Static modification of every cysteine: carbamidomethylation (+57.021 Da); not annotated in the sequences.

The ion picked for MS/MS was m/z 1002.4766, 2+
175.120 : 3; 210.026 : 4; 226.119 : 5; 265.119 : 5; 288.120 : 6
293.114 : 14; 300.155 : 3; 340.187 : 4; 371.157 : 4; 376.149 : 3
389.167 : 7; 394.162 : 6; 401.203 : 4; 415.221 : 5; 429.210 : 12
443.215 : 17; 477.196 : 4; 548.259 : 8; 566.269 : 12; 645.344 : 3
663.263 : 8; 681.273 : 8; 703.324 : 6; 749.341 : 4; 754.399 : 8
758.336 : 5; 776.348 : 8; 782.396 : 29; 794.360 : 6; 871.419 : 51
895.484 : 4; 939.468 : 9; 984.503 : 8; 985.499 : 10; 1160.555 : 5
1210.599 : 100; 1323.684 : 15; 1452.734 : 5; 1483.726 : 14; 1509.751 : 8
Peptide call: YETTGELPEIPAHHPQQG (confidence 0.99)
Calculated mass: 2002.9385 Da
Error: +0.1 ppm
Share of listed intensity explained: 74%
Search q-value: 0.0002
From protein: Ribose-5-phosphate isomerase B (rpiB2, A0ABY3Z6P0)
Position in protein: 145-162
Species: Streptomyces rimosus
Measured neutral mass: 2002.939 Da
Order taken from the database: Y1-E2, P8-E9, P11-A12, P15-G18
Interpreted peaks: 1210.60 -> y11, 871.42 -> y8, 443.22 -> int. PAHH, 1323.68 -> y12, 293.11 -> b2, 566.27 -> y5, 429.21 -> y4, 1509.75 -> y14, 984.50 -> y9, 681.27 -> b6, 776.35 -> b7-H2O, 663.26 -> b6-H2O, 389.17 -> int. ETTG, 288.12 -> int. TGE, 794.36 -> b7, 703.32 -> y6, 394.16 -> b3, 265.12 -> a2, 226.12 -> int. PQ, 1452.73 -> y13, 340.19 -> int. ELP, 401.20 -> int. TGEL, 477.20 -> b4-H2O, 300.16 -> int. GEL, 376.15 -> b3-H2O

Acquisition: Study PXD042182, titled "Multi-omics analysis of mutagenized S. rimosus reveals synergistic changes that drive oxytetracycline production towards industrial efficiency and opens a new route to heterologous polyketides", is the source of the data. The sample derives from Streptomyces rimosus subsp. rimosus. The sample: material: cells. Digestion was done with trypsin. Instrument of acquisition: Q Exactive HF. Where isotope peaks gave a fragment's charge, it was converted to its singly charged m/z.